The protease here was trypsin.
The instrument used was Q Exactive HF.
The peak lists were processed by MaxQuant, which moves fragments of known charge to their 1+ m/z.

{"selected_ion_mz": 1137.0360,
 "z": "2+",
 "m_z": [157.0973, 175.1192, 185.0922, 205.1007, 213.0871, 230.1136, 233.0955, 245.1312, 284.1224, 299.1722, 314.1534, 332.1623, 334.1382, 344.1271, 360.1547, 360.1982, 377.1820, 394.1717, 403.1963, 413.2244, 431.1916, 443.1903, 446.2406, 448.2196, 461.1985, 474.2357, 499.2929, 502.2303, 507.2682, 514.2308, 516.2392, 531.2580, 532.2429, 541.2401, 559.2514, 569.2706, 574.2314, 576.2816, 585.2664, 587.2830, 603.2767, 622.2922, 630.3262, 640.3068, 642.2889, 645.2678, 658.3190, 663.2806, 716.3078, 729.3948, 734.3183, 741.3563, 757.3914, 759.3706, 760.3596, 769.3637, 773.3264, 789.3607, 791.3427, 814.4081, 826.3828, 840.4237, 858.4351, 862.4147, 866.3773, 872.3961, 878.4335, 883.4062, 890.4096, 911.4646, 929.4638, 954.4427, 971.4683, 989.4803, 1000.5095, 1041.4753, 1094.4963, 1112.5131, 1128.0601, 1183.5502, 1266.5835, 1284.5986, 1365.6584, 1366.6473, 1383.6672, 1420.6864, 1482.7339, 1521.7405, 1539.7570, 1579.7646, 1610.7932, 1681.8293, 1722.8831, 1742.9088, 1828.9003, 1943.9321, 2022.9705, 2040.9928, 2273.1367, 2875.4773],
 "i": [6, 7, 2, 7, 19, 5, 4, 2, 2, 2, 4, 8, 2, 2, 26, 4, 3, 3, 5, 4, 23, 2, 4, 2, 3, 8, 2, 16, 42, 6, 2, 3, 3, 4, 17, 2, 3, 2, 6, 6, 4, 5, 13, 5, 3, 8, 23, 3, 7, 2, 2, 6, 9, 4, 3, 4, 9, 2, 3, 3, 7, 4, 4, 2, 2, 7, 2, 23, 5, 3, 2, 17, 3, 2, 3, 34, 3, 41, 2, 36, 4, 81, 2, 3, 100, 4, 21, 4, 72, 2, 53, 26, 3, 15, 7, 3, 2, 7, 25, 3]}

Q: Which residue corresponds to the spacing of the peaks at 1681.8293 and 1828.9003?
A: The observed gap, 147.0710, agrees with the residue mass of phenylalanine (F), 147.0684.

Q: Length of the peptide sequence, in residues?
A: 23 residues in total.

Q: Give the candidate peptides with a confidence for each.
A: TMPDFAAGVVTAASAGGFDFGQR
Match probability: 99%

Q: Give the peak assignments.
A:
157.0973,GV internal
175.1192,y1
185.0922,PD-CO internal
205.1007,a2
213.0871,PD internal
230.1136,AAS internal
233.0955,b2
299.1722,AAGV internal
334.1382,DFA internal
344.1271,MPD internal
360.1547,PDF internal
360.1982,y3
431.1916,PDFA internal
502.2303,PDFAA internal
507.2682,y4
559.2514,PDFAAG internal
574.2314,b5-H2O
622.2922,y5
645.2678,b6-H2O
663.2806,b6
716.3078,b7-H2O
734.3183,b7
769.3637,y6
773.3264,b8-H2O
791.3427,b8
826.3828,y7
862.4147,a9
866.3773,y8-NH3
872.3961,b9-H2O
883.4062,y8
890.4096,b9
954.4427,y9
971.4683,b10-H2O
989.4803,b10
1041.4753,y10
1094.4963,y11-H2O
1112.5131,y11
1183.5502,y12
1266.5835,y13-H2O
1284.5986,y13
1365.6584,y14-H2O
1366.6473,y14-NH3
1383.6672,y14
1482.7339,y15
1521.7405,y16-H2O
1539.7570,y16
1610.7932,y17
1681.8293,y18
1828.9003,y19
1943.9321,y20
2022.9705,y21-H2O
2040.9928,y21

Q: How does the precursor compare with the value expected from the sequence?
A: theoretical_mz=1137.0364; error=-0.4 ppm.

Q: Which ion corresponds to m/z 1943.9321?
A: Identity of m/z 1943.9321: y20 - the last 20 residues (DFAAGVVTAASAGGFDFGQR), charge 1+.